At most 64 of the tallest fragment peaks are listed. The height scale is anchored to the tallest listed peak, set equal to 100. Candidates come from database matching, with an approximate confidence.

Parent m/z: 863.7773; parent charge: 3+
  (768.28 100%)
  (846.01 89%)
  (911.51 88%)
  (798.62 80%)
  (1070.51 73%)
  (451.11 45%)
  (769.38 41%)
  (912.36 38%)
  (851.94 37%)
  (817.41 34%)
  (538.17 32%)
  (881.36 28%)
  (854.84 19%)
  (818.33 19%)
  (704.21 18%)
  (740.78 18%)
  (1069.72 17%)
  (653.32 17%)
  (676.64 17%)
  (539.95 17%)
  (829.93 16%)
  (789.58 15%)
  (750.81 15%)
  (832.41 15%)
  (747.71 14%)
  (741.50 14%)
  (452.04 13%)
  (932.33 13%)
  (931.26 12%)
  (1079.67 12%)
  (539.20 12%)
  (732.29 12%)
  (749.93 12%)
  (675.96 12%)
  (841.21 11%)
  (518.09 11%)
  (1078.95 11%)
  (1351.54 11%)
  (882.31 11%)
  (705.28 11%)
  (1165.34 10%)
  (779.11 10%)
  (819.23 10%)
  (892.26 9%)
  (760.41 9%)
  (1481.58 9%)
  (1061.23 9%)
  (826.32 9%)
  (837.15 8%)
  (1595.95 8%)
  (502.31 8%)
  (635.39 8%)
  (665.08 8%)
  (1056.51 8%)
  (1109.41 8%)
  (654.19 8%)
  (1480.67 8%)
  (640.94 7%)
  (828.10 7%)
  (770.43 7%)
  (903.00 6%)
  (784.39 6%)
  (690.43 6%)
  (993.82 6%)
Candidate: (+304.21)-GDQVLNFSDAEDLIDDSK(+304.21)
Assignment confidence: confident, 99%
Mods: a TMTpro tag on the N-terminus and a TMTpro tag on K18 | Molecular formula: C99[13C]14H179N23[15N]4O41 | Error: -0.1 ppm | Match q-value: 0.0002 | Taxon: Homo sapiens | Measured neutral mass: 2588.310 Da | Order not fixed by the main ion series: G1-V4, F7-S8
Interpreted peaks:
m/z 451.11: y1
m/z 452.04: y1 isotope
m/z 538.17: y2
m/z 539.20: y2 isotope
m/z 640.94: b9++
m/z 653.32: y3
m/z 654.19: y3 isotope
m/z 676.64: b10++
m/z 704.21: b4
m/z 705.28: b4 isotope
m/z 740.78: b11++
m/z 768.28: y4
m/z 769.38: y4 isotope
m/z 798.62: b12++
m/z 817.41: b5
m/z 818.33: b5 isotope
m/z 829.93: y12++
m/z 846.01: b13-H2O++
m/z 854.84: b13++
m/z 881.36: y5
m/z 882.31: y5 isotope
m/z 911.51: b14++
m/z 931.26: b6
m/z 1109.41: y7
m/z 1165.34: b8
m/z 1351.54: b10
m/z 1480.67: b11
m/z 1481.58: b11 isotope

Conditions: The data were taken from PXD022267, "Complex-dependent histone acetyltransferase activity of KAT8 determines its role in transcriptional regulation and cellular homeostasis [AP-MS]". The sample material stems from Homo sapiens. The study examines how the acetyltransferase KAT8 acts within the NSL and MSL complexes in human cells. For this interactome part, FLAG-tagged NSL complex members (KANSL2, KANSL3, KAT8) were immunoprecipitated from THP-1 cells and compared with parental THP-1 cells, four replicates each, multiplexed with TMTpro. Experimental condition: strain: THP-1; material: cells, anti-FLAG immunoprecipitate; treatment: anti-FLAG pull-down; mixed bait: parental, FLAG-KANSL2, FLAG-KANSL3, FLAG-KAT8. The digest was prepared with trypsin. Instrument: Orbitrap Fusion Lumos, CID. Low-resolution MS/MS; allow 0.5 m/z on fragment masses.